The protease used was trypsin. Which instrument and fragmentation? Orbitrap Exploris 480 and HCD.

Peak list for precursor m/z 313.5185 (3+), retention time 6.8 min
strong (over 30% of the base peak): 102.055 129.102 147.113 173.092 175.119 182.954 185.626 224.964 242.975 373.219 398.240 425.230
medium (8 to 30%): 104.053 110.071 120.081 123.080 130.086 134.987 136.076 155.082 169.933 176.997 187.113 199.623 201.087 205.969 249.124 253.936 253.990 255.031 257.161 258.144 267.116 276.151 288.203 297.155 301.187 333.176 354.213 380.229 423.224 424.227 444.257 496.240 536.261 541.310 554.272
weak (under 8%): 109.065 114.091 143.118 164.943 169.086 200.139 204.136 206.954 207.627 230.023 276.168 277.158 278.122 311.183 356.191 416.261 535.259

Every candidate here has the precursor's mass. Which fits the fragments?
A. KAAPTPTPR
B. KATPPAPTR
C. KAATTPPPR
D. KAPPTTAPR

Candidate B, KATPPAPTR. Matched ions (b and y): 4 for A, 10 for B, 2 for C and 3 for D.

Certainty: high, 99%
Peak assignments: 175.12 -> y1, 187.11 -> y3^2, 199.62 -> b4^2, 200.14 -> b2, 276.17 -> y2, 301.19 -> b3, 356.19 -> y3-NH3, 373.22 -> y3, 380.23 -> b4-H2O, 398.24 -> b4, 444.26 -> y4, 541.31 -> y5